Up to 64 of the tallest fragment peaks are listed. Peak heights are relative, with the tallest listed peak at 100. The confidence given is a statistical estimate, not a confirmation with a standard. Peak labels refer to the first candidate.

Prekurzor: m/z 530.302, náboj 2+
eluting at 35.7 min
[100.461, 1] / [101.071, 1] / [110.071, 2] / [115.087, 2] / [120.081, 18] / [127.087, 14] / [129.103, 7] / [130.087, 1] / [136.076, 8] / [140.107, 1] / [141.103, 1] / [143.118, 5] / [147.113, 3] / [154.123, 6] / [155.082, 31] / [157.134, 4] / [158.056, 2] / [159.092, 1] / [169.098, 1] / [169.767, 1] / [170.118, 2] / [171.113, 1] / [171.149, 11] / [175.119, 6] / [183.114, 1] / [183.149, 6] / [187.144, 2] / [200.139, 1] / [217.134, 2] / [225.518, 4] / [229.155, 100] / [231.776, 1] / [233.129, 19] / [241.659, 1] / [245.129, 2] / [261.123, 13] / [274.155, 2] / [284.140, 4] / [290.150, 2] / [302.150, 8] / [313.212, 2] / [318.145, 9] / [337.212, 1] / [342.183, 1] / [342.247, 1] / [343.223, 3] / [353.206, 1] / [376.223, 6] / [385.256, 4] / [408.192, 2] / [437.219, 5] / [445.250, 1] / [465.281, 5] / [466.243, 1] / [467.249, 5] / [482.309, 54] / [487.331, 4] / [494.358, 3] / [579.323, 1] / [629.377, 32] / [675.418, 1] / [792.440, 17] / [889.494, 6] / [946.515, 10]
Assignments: 120.081 is immonium F, 136.076 is immonium Y, 143.118 is a2+, 171.113 is b2+, 175.119 is y1+, 241.659 is y4++, 318.145 is internal-GPY, 342.183 is internal-FPP, 385.256 is y3+, 408.192 is internal-PYF, 445.250 is y7++, 465.281 is y4-NH3+, 482.309 is y4+, 629.377 is y5+, 792.440 is y6+, 889.494 is y7+, 946.515 is y8+
Potential peptides:
* IGPYFPPLR, probability 0.99
Calculated mass: 1058.5913 Da; Backbone bonds with an ion: 7 of 8; Protein match: Lipase maturation factor 1 (Lmf1, Q3U3R4); Residues: 542-550; Organism: Mus musculus; Precursor neutral mass: 1058.589 Da; Order not fixed by the main ion series: P7-L8

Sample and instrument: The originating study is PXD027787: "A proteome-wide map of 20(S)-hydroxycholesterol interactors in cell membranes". The sample comes from Mus musculus. Conditions of this sample: strain: NIH3T3; material: cell lysate; extract: biotinylated 20(S)-hydroxycholesterol probe pulldown. Proteins were digested with trypsin. Fragmentation mode: HCD.